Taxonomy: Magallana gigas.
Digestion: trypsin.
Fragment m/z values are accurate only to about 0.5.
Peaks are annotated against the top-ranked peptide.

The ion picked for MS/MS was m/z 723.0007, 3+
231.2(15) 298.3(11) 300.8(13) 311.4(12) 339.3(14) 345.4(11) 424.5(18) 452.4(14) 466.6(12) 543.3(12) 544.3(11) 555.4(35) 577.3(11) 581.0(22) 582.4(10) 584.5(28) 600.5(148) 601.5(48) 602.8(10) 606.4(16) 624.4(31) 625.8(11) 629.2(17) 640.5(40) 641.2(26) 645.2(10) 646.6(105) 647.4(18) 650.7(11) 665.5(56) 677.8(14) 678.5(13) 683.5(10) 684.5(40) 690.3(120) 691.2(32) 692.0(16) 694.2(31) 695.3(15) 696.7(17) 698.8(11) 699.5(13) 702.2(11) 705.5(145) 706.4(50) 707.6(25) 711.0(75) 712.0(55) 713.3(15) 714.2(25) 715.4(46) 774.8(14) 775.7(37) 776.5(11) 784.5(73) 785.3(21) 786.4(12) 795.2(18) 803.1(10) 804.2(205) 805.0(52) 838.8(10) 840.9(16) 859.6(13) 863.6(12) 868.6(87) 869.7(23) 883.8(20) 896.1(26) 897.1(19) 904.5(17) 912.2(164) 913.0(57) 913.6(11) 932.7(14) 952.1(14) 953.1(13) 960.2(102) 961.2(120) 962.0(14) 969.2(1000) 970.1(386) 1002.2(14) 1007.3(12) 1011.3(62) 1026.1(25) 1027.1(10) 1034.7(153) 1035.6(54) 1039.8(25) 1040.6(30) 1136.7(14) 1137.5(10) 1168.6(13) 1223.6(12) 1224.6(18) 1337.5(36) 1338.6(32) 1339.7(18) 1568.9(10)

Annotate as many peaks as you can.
{"600.5": "y5", "601.5": "y5 isotope", "646.6": "y17+++", "690.3": "y18+++", "711.0": "y12++", "715.4": "y6", "784.5": "b14++", "804.2": "y14++", "868.6": "y15++", "912.2": "y16++", "960.2": "y17-H2O++ or y17-NH3++", "969.2": "y17++", "1011.3": "b18++", "1034.7": "y18++"}

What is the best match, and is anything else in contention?
VMNSEGEMTEKSEDPKIDK - confident, 99%

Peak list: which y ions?
y5, y6, y12, y14, y15, y16, y17 and y18.

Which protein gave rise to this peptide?
2-oxoisovalerate dehydrogenase subunit alpha (A0A8W8HNG8), residues 68 to 86; it is shared, with other genes numbering 2.